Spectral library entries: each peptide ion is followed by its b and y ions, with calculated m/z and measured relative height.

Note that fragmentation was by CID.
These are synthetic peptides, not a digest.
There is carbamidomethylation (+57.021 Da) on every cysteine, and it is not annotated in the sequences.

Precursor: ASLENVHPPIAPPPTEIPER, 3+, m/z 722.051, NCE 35
272.160 / 0.1% (b3)
322.174 / 0.1% (y5++)
376.190 / 0.1% (b7++)
401.203 / 1.3% (b4)
401.214 / 1.3% (y3)
421.224 / 2.0% (y7++)
469.751 / 8.5% (y8++)
473.243 / 0.1% (b9++)
514.298 / 1.1% (y4)
515.246 / 0.3% (b5)
518.277 / 100.0% (y9++)
529.785 / 1.2% (b10++)
553.796 / 7.5% (y10++)
565.304 / 8.8% (b11++)
613.830 / 8.2% (b12++)
614.314 / 8.2% (b6)
643.341 / 0.8% (y5)
662.356 / 4.1% (b13++)
707.390 / 3.9% (y13++)
744.389 / 0.6% (y6)
751.373 / 2.1% (b7)
761.407 / 0.7% (b15++)
775.920 / 2.8% (y14++)
825.454 / 1.3% (y15++)
825.928 / 1.3% (b16++)
841.441 / 5.0% (y7)
848.426 / 0.2% (b8)
882.470 / 4.3% (b17++)
882.476 / 4.3% (y16++)
930.996 / 0.2% (b18++)
938.494 / 7.6% (y8)
945.479 / 0.2% (b9)
946.997 / 3.4% (y17++)
995.518 / 0.1% (b19++)
1003.539 / 1.9% (y18++)
1035.547 / 6.8% (y9)
1047.055 / 0.1% (y19++)
1058.563 / 3.8% (b10)
1106.584 / 1.2% (y10)
1129.600 / 34.4% (b11)
1219.668 / 0.1% (y11)
1226.653 / 1.0% (b12)
1316.721 / 0.1% (y12)
1323.706 / 0.1% (b13)
1413.774 / 0.1% (y13)
1521.806 / 0.1% (b15)

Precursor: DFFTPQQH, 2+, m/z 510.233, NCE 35
156.077 / 17.3% (y1)
255.127 / 5.2% (y4++)
263.103 / 36.6% (b2)
284.135 / 8.3% (y2)
379.185 / 57.1% (y6++)
410.171 / 33.0% (b3)
412.194 / 4.3% (y3)
452.719 / 23.6% (y7++)
608.271 / 13.4% (b5)
610.294 / 100.0% (y5)
736.330 / 6.3% (b6)
757.363 / 67.3% (y6)
864.389 / 16.7% (b7)
904.431 / 0.8% (y7)

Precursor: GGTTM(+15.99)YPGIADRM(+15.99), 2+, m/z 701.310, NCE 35
216.098 / 0.2% (b3)
317.146 / 0.5% (b4)
322.154 / 4.6% (y2)
388.192 / 0.8% (y7++)
437.181 / 11.6% (y3)
464.181 / 4.0% (b5)
469.724 / 1.8% (y8++)
508.218 / 32.7% (y4)
543.241 / 2.3% (y9++)
593.765 / 9.1% (y10++)
618.788 / 6.5% (b12++)
621.302 / 4.8% (y5)
627.244 / 19.4% (b6)
644.289 / 3.8% (y11++)
672.800 / 3.6% (y12++)
678.324 / 11.0% (y6)
724.297 / 1.6% (b7)
775.377 / 100.0% (y7)
781.319 / 1.7% (b8)
894.403 / 16.5% (b9)
938.440 / 42.3% (y8)
965.440 / 7.3% (b10)
1080.467 / 3.3% (b11)
1085.475 / 10.5% (y9)
1186.523 / 1.0% (y10)
1236.568 / 4.5% (b12)
1287.571 / 0.1% (y11)

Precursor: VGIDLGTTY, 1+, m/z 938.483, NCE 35
270.181 / 0.7% (b3)
283.129 / 2.5% (y2)
384.177 / 1.6% (y3)
385.208 / 27.7% (b4)
441.198 / 5.7% (y4)
498.292 / 41.8% (b5)
554.282 / 39.4% (y5)
555.314 / 32.4% (b6)
656.361 / 53.6% (b7)
669.309 / 19.5% (y6)
757.409 / 100.0% (b8)
782.393 / 11.1% (y7)
839.415 / 3.1% (y8)

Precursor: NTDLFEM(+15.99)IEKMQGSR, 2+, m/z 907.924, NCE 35
262.151 / 1.7% (y2)
319.172 / 9.0% (y3)
331.125 / 2.0% (b3)
418.208 / 0.2% (y7++)
444.209 / 2.3% (b4)
447.231 / 4.5% (y4)
548.268 / 4.4% (y9++)
578.271 / 7.4% (y5)
591.277 / 4.8% (b5)
612.789 / 1.4% (y10++)
619.292 / 2.2% (b10++)
684.812 / 1.6% (b11++)
686.323 / 2.9% (y11++)
706.366 / 11.3% (y6)
720.320 / 3.7% (b6)
742.865 / 100.0% (y12++)
777.352 / 3.8% (b13++)
800.379 / 8.0% (y13++)
835.409 / 6.8% (y7)
850.903 / 6.9% (y14++)
867.355 / 19.4% (b7)
948.493 / 3.7% (y8)
980.439 / 1.5% (b8)
1095.529 / 5.1% (y9)
1109.482 / 1.7% (b9)
1224.571 / 5.6% (y10)
1237.577 / 1.9% (b10)
1368.617 / 3.2% (b11)
1371.640 / 4.3% (y11)
1484.724 / 7.1% (y12)
1496.676 / 0.9% (b12)
1553.697 / 0.6% (b13)
1599.750 / 0.2% (y13)
1640.729 / 1.0% (b14)

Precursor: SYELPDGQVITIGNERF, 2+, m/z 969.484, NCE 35
322.187 / 3.1% (y2)
380.145 / 15.2% (b3)
451.230 / 4.2% (y3)
475.259 / 5.5% (y8++)
493.229 / 10.7% (b4)
565.273 / 5.7% (y4)
590.282 / 1.5% (b5)
617.333 / 1.6% (y11++)
622.294 / 100.0% (y5)
674.846 / 1.0% (y12++)
705.309 / 3.4% (b6)
723.373 / 58.9% (y13++)
735.378 / 24.5% (y6)
762.330 / 2.4% (b7)
779.915 / 54.5% (y14++)
836.426 / 87.5% (y7)
844.436 / 10.3% (y15++)
886.944 / 41.1% (b16++)
890.389 / 11.0% (b8)
949.510 / 36.3% (y8)
989.457 / 14.0% (b9)
1048.579 / 19.7% (y9)
1102.542 / 39.6% (b10)
1176.637 / 4.1% (y10)
1203.589 / 10.0% (b11)
1233.659 / 14.8% (y11)
1316.673 / 32.6% (b12)
1348.686 / 4.7% (y12)
1373.695 / 3.0% (b13)
1445.738 / 96.0% (y13)
1487.738 / 1.8% (b14)
1558.822 / 4.1% (y14)
1616.780 / 2.4% (b15)
1687.865 / 0.8% (y15)
1850.928 / 0.1% (y16)

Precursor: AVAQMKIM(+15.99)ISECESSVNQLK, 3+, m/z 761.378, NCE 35
242.150 / 7.0% (b3)
260.197 / 6.6% (y2)
301.187 / 0.7% (y5++)
315.176 / 1.7% (b6++)
370.208 / 18.1% (b4)
388.219 / 11.2% (y7++)
388.255 / 11.2% (y3)
445.235 / 6.4% (b8++)
501.249 / 16.7% (b5)
502.298 / 94.0% (y4)
532.756 / 30.2% (y9++)
545.293 / 15.8% (b10++)
597.277 / 13.6% (y10++)
601.367 / 32.7% (y5)
609.815 / 10.7% (b11++)
629.344 / 30.7% (b6)
640.793 / 28.5% (y11++)
688.399 / 46.7% (y6)
689.830 / 39.2% (b12++)
697.335 / 44.8% (y12++)
742.428 / 36.4% (b7)
754.351 / 20.8% (b13++)
770.853 / 8.1% (y13++)
775.431 / 56.9% (y7)
797.867 / 30.2% (b14++)
827.395 / 7.5% (y14++)
841.383 / 18.5% (b15++)
889.463 / 37.8% (b8)
890.918 / 48.7% (b16++)
891.442 / 50.8% (y15++)
904.473 / 44.3% (y8)
947.939 / 15.3% (b17++)
956.962 / 34.8% (y16++)
1002.547 / 56.6% (b9)
1011.968 / 55.1% (b18++)
1020.992 / 19.2% (y17++)
1064.504 / 31.7% (y9)
1068.510 / 100.0% (b19++)
1089.579 / 15.4% (b10)
1106.045 / 3.6% (y19++)
1193.547 / 9.1% (y10)
1218.622 / 16.1% (b11)
1280.579 / 6.3% (y11)
1378.653 / 1.0% (b12)
1393.663 / 3.5% (y12)
1507.695 / 2.7% (b13)
1540.698 / 0.8% (y13)

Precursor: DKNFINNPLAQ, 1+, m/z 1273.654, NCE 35
358.172 / 0.3% (b3)
428.250 / 4.7% (y4)
505.241 / 1.3% (b4)
542.293 / 2.1% (y5)
618.325 / 4.1% (b5)
656.336 / 3.5% (y6)
732.367 / 6.3% (b6)
769.420 / 3.6% (y7)
846.410 / 20.4% (b7)
916.489 / 4.8% (y8)
943.463 / 3.4% (b8)
1030.532 / 4.7% (y9)
1056.547 / 22.1% (b9)
1127.584 / 100.0% (b10)
1158.627 / 24.1% (y10)

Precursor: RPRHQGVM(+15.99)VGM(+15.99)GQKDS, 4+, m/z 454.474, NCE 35
175.090 / 0.2% (y3++)
183.112 / 0.2% (b4+++)
205.635 / 0.1% (b3++)
221.077 / 1.3% (y2)
225.798 / 0.1% (b5+++)
239.119 / 0.2% (y4++)
244.805 / 0.1% (b6+++)
254.161 / 0.6% (b2)
267.630 / 1.7% (y5++)
277.828 / 1.1% (b7+++)
326.840 / 31.5% (b8+++)
338.194 / 0.9% (b5++)
341.147 / 15.1% (y6++)
349.172 / 4.2% (y3)
359.863 / 20.9% (b9+++)
366.704 / 0.8% (b6++)
369.658 / 10.4% (y7++)
378.870 / 100.0% (b10+++)
410.262 / 3.4% (b3)
416.238 / 5.6% (b7++)
419.192 / 15.9% (y8++)
427.882 / 86.5% (b11+++)
446.889 / 2.2% (b12+++)
469.211 / 1.0% (y13+++)
477.230 / 2.3% (y4)
489.575 / 40.6% (b13+++)
489.756 / 40.6% (b8++)
521.245 / 0.7% (y14+++)
532.273 / 5.1% (b14+++)
534.252 / 32.9% (y5)
539.290 / 12.6% (b9++)
542.244 / 1.3% (y10++)
553.596 / 2.6% (y15+++)
567.801 / 32.6% (b10++)
570.755 / 71.1% (y11++)
641.319 / 6.9% (b11++)
669.830 / 1.2% (b12++)
675.380 / 0.8% (b5)
681.287 / 23.1% (y6)
703.314 / 0.1% (y13++)
732.401 / 0.3% (b6)
733.859 / 4.3% (b13++)
738.309 / 3.0% (y7)
781.364 / 0.1% (y14++)
837.377 / 0.6% (y8)

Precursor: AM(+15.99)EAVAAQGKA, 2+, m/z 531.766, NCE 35
218.150 / 1.4% (y2)
219.080 / 31.6% (b2)
275.171 / 23.8% (y3)
348.122 / 21.3% (b3)
403.230 / 34.4% (y4)
419.159 / 38.8% (b4)
474.267 / 44.4% (y5)
487.242 / 88.3% (b10++)
496.247 / 42.1% (y10++)
518.228 / 100.0% (b5)
545.304 / 62.6% (y6)
589.265 / 27.6% (b6)
644.373 / 40.4% (y7)
660.302 / 18.1% (b7)
715.410 / 32.4% (y8)
788.361 / 27.9% (b8)
844.452 / 80.7% (y9)
845.382 / 22.3% (b9)
973.477 / 2.4% (b10)

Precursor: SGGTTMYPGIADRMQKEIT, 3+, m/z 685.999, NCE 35
202.082 / 0.6% (b3)
233.150 / 0.4% (y2)
303.130 / 4.9% (b4)
362.192 / 0.5% (y3)
375.197 / 0.2% (y6++)
404.178 / 2.5% (b5)
453.247 / 2.0% (y7++)
490.287 / 2.2% (y4)
510.761 / 1.4% (y8++)
535.218 / 6.4% (b6)
546.279 / 4.0% (y9++)
602.821 / 4.7% (y10++)
618.346 / 4.2% (y5)
631.332 / 3.9% (y11++)
654.306 / 3.1% (b13++)
679.858 / 3.0% (y12++)
698.281 / 2.1% (b7)
749.386 / 1.3% (y6)
761.390 / 84.2% (y13++)
795.334 / 1.5% (b8)
826.910 / 74.1% (y14++)
847.903 / 2.0% (b16++)
852.356 / 1.4% (b9)
877.434 / 100.0% (y15++)
905.487 / 3.1% (y7)
912.424 / 3.7% (b17++)
927.958 / 11.6% (y16++)
956.469 / 14.6% (y17++)
965.440 / 1.0% (b10)
968.966 / 5.4% (b18++)
984.979 / 1.3% (y18++)
1020.514 / 0.4% (y8)
1036.477 / 0.4% (b11)
1091.551 / 0.3% (y9)
1151.504 / 0.6% (b12)
1204.635 / 0.1% (y10)
1261.657 / 0.1% (y11)
1358.710 / 0.1% (y12)

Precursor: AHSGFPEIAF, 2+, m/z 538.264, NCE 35
166.086 / 9.5% (y1)
209.103 / 0.3% (b2)
237.123 / 15.5% (y2)
296.135 / 0.2% (b3)
299.143 / 0.1% (b6++)
350.207 / 2.3% (y3)
353.157 / 0.1% (b4)
363.664 / 0.8% (b7++)
420.206 / 39.1% (b8++)
455.725 / 100.0% (b9++)
479.250 / 0.4% (y4)
500.225 / 12.2% (b5)
576.303 / 12.0% (y5)
597.278 / 0.6% (b6)
723.371 / 0.4% (y6)
726.321 / 8.6% (b7)
780.393 / 0.3% (y7)
839.405 / 34.8% (b8)
867.425 / 0.3% (y8)
910.442 / 28.1% (b9)

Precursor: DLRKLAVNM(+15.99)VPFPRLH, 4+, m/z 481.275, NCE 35
142.425 / 0.2% (y3+++)
156.077 / 6.0% (y1)
193.113 / 0.2% (b3++)
209.471 / 0.2% (b5+++)
213.135 / 1.4% (y3++)
229.118 / 1.4% (b2)
233.150 / 0.4% (b6+++)
256.150 / 1.6% (y6+++)
257.161 / 0.6% (b4++)
261.661 / 15.3% (y4++)
266.173 / 0.3% (b7+++)
269.161 / 2.0% (y2)
289.173 / 0.3% (y7+++)
304.187 / 1.4% (b8+++)
313.703 / 3.9% (b5++)
335.195 / 6.7% (y5++)
349.221 / 4.2% (b6++)
353.199 / 31.3% (b9+++)
376.199 / 2.0% (y9+++)
383.722 / 21.9% (y6++)
385.219 / 20.0% (b3)
386.222 / 6.5% (b10+++)
398.756 / 9.4% (b7++)
409.222 / 3.2% (y10+++)
418.573 / 3.7% (b11+++)
425.262 / 5.4% (y3)
433.256 / 13.3% (y7++)
455.777 / 18.4% (b8++)
467.595 / 10.1% (b12+++)
506.773 / 3.1% (y8++)
513.294 / 10.7% (y13+++)
513.314 / 10.7% (b4)
522.315 / 100.0% (y4)
529.295 / 32.4% (b9++)
551.980 / 12.9% (b14+++)
563.795 / 15.9% (y9++)
565.328 / 19.0% (y14+++)
578.829 / 54.6% (b10++)
603.022 / 2.1% (y15+++)
613.329 / 11.5% (y10++)
626.398 / 2.5% (b5)
627.355 / 7.1% (b11++)
648.848 / 4.2% (y11++)
669.383 / 10.3% (y5)
697.436 / 3.5% (b6)
700.890 / 6.8% (b12++)
705.390 / 1.2% (y12++)
749.416 / 1.8% (b13++)
766.436 / 62.1% (y6)
769.437 / 1.4% (y13++)
796.504 / 4.0% (b7)
827.466 / 0.6% (b14++)
847.488 / 0.3% (y14++)
865.504 / 2.0% (y7)
884.009 / 0.1% (b15++)
910.547 / 0.5% (b8)
1012.540 / 0.1% (y8)
1057.582 / 0.1% (b9)
1126.583 / 0.1% (y9)
1156.651 / 0.1% (b10)
1225.651 / 0.1% (y10)